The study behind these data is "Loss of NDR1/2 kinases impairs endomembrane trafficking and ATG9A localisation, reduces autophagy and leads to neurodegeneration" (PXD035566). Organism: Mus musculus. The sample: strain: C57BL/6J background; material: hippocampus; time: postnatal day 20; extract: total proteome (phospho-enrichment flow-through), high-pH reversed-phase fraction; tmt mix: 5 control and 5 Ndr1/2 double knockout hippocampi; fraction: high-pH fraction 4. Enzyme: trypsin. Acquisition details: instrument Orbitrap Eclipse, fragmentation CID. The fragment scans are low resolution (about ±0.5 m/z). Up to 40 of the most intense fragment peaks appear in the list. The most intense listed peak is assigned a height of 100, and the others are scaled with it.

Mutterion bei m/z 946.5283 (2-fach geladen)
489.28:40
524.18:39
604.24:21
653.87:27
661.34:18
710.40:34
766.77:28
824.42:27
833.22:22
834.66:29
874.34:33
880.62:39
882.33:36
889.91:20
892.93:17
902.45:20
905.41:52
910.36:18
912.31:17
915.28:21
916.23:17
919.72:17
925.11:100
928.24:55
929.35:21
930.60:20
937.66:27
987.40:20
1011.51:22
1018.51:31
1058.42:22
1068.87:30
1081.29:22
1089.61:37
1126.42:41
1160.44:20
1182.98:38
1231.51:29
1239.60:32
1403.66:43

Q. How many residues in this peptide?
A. Residues: 14.

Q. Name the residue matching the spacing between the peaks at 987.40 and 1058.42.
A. The gap amounts to 71.02; the matching residue is alanine (A) at residue mass 71.04.

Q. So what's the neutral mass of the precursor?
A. M = (m/z − 1.00728) × 2 = 1891.042 Da.

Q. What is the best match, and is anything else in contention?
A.
* (tmt)-EAFQEALAAAGDK(tmt)L, 99%

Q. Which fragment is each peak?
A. b6 = 905.41, b12 = 1403.66, y2 = 489.28, b8 = 1089.61, y7 = 874.34, b7 = 1018.51, b10 = 1231.51, parent-18^2 = 937.66, y9 = 1058.42, y3 = 604.24, b9 = 1160.44, y8 = 987.40, y4 = 661.34

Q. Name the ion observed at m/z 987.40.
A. The ion y8 gives the peak at m/z 987.40; it corresponds to the last 8 residues (LAAAGDKL), charge 1+.

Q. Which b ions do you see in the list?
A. b6, b7, b8, b9, b10 and b12.

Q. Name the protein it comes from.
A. Thioredoxin (Txn, P10639), residues 9 to 22.